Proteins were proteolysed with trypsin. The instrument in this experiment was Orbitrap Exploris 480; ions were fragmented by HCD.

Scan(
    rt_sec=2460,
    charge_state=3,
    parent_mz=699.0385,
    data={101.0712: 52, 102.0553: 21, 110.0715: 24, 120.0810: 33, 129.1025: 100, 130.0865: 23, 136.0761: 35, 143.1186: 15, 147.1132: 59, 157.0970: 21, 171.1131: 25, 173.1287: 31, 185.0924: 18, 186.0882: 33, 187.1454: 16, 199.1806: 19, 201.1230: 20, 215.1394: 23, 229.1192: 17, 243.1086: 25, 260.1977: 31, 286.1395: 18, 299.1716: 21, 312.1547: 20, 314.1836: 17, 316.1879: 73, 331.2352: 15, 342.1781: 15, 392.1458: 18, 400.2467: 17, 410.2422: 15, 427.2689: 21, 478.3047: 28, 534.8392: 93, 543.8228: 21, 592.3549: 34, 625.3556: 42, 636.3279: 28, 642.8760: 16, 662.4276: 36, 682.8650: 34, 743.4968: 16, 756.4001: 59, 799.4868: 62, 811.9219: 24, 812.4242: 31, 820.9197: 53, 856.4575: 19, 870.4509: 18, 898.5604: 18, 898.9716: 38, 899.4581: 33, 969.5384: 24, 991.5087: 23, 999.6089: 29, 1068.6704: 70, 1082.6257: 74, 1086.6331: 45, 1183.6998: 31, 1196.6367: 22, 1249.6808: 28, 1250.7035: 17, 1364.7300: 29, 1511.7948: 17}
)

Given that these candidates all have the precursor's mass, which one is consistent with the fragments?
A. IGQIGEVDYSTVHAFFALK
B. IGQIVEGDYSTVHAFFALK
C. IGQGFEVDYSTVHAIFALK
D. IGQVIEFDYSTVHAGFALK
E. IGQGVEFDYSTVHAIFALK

E, sequence IGQGVEFDYSTVHAIFALK. Series b and y, matched ions: 9 for A, 9 for B, 20 for C, 8 for D and 23 for E.

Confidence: near certain, 99%
Peaks accounted for:
ion	m/z
y1	147.11
y2	260.20
y3	331.24
y4	478.30
y6	662.43
y7	799.49
y7^2	400.25
y8	898.56
y9	999.61
y10	1086.63
y10^2	543.82
y11	1249.68
y11^2	625.36
y12	1364.73
y12^2	682.87
y13	1511.79
y13^2	756.40
y14^2	820.92
y15^2	870.45
y16^2	898.97
y18^2	991.51
b2	171.11
b3	299.17
y1-H2O	129.10
y1-NH3	130.09
y14-H2O^2	811.92
a2	143.12
internal-GV	157.10
internal-TV-CO	173.13
internal-GQ	186.09
internal-TV	201.12
internal-VE	229.12
internal-GQG	243.11
internal-GVE	286.14
internal-GQGV	342.18
internal-EFD	392.15
imm. Q	101.07
imm. E	102.06
imm. H	110.07
imm. F	120.08
imm. Y	136.08
y14-H2O^2 isotope	812.42